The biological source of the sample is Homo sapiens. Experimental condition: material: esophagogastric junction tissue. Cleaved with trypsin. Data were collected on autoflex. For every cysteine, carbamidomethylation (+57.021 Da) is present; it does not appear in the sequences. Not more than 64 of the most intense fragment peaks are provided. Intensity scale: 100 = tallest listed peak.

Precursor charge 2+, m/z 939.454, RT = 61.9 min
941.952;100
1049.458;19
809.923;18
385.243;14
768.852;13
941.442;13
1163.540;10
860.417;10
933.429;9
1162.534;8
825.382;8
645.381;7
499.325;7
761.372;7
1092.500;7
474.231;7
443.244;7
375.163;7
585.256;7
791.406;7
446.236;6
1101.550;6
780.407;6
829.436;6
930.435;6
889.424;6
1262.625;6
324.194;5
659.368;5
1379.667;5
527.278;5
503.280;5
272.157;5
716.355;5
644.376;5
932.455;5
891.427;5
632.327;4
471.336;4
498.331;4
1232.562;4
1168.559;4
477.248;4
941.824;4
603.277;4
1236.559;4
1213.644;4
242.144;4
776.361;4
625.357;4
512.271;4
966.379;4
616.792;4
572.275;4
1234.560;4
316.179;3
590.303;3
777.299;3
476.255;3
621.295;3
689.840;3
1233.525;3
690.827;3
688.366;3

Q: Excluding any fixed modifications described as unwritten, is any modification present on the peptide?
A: Nope.

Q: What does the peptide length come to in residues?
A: The peptide is 15 residues long.

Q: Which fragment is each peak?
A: 503.280 [y4] | 632.327 [y5] | 761.372 [y6] | 889.424 [y7] | 1049.458 [y8] | 1162.534 [y9] | 768.852 [y12++] | 825.382 [y13++] | 443.244 [b4] | 603.277 [b5] | 716.355 [b6] | 829.436 [b7] | 324.194 [b3-H2O] | 585.256 [b5-H2O] | 688.366 [a6] | 930.435 [precursor-H2O++] | 1163.540 [y9 isotope]

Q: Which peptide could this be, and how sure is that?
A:
1) EVLTCILCQEEQEVK	almost certain, 99%

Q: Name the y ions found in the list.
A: y4, y5, y6, y7, y8, y9, y12 and y13.

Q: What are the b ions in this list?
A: b4, b5, b6 and b7.

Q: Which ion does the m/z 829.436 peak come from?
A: That's b7 at m/z 829.436, in other words the first 7 residues (EVLTCIL), charge 1+.

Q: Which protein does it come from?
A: E3 ubiquitin-protein ligase UBR1 (UBR1, Q8IWV7), residues 1094 to 1108.